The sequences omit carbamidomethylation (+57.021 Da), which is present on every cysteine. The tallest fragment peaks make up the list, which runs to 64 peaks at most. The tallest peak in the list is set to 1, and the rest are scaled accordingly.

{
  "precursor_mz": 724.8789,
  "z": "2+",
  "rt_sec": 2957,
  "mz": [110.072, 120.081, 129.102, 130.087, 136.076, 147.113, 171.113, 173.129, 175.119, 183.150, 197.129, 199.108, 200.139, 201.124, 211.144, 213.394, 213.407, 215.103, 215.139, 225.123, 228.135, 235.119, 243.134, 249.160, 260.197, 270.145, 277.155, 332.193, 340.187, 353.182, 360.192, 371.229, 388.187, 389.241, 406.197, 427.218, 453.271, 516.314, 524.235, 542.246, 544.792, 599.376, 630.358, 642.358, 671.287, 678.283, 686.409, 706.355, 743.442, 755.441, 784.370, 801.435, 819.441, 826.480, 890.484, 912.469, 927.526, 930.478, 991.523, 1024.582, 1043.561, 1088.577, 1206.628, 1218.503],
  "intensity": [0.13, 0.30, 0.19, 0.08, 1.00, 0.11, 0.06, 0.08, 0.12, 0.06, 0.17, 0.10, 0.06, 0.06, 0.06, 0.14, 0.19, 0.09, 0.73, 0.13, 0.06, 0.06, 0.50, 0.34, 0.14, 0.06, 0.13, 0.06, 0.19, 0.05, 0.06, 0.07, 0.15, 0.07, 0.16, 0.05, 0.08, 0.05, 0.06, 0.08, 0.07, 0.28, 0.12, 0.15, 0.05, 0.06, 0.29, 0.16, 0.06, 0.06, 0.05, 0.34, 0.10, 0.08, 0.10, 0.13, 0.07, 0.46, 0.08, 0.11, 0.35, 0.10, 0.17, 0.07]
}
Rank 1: ELYLEDSPLELK
Confidence: confident
Molecular formula: C66H105N13O23; Matched intensity: 64%; Bond coverage: 9 of 11; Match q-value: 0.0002; Source protein: Nuclear pore membrane glycoprotein 210 (NUP210, Q8TEM1); Protein positions: 127-138; Species: Homo sapiens; Stretches of unproven order: E1-L2, P8-L9
Ion assignments:
ion	m/z
imm. Y	136.08
a2	215.14
b2	243.13
y8	930.48
y9	1043.56
int LY-CO	249.16
y7	801.44
y6	686.41
y5	599.38
int PLE	340.19
y1-H2O	129.10
y10	1206.63
b3	406.20
b3-H2O	388.19
y2	260.20
y8-H2O	912.47
int LY	277.16
b2-H2O	225.12
y1	147.11
int PLEL	453.27
y1-NH3	130.09
y3	389.24
y3-H2O	371.23
int PL	211.14
int PL-CO	183.15
int SPLE	427.22

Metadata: Antibody cross-linked to CNBr-activated Sepharose 4B, pull-down from membrane or nuclear extracts; target band excised from Coomassie-stained SDS-PAGE, in-gel digested; LC-MS/MS on Q Exactive or LTQ Orbitrap Velos. Cleaved with trypsin. The method of fragmentation was HCD.